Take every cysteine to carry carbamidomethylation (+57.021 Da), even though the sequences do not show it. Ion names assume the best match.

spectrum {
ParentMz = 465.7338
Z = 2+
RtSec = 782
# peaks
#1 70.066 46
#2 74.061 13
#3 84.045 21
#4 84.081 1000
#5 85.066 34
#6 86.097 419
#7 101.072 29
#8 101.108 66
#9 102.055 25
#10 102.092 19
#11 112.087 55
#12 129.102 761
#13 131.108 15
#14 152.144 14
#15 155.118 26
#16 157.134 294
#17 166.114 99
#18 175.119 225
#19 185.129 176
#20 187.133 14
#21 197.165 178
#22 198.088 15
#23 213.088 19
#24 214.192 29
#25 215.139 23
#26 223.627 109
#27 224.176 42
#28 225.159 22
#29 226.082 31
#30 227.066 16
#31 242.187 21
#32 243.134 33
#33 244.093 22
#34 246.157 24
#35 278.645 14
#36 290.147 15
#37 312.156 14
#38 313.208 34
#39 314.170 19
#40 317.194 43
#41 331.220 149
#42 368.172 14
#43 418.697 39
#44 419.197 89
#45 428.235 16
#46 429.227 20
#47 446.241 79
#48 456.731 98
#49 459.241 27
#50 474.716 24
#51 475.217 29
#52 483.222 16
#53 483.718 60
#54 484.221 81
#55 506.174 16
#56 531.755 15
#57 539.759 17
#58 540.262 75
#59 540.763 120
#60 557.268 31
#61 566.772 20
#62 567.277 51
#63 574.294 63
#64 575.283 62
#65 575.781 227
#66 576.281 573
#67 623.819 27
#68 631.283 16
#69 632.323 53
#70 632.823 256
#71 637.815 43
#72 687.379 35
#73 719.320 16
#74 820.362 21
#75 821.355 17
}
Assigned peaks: y_1 +R 175.12, y_2 +A 246.16, y_3 +A 317.19, y_4 +E 446.24, y_5 +Q 574.29, y_6 +I 687.38, b_2 +QD 244.09, y_5-NH3 557.27, y_5-H2O 2+ 278.65, b_2-H2O 226.08, b_2-NH3 227.07, a_1 101.07, parent-H2O 2+ 456.73, imm E-H2O 84.05, imm L/I 86.10, imm E 102.06, imm R-NH3 112.09
Proposed sequence: QDIQEAAR
Probability correct: 99%
Not ruled out: none found
Modifications: none
Monoisotopic mass: 929.4567 Da
Mass error: -3.9 ppm
Matched intensity: 19%
Bonds covered: 6 of 7
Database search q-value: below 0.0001
Order taken from the database: Q1-D2

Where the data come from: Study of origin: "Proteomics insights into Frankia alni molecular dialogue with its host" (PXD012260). Sample: Frankia alni ACN14a. Sample conditions: strain: ACN14a. Protein cleavage by trypsin. Which instrument? Q Exactive.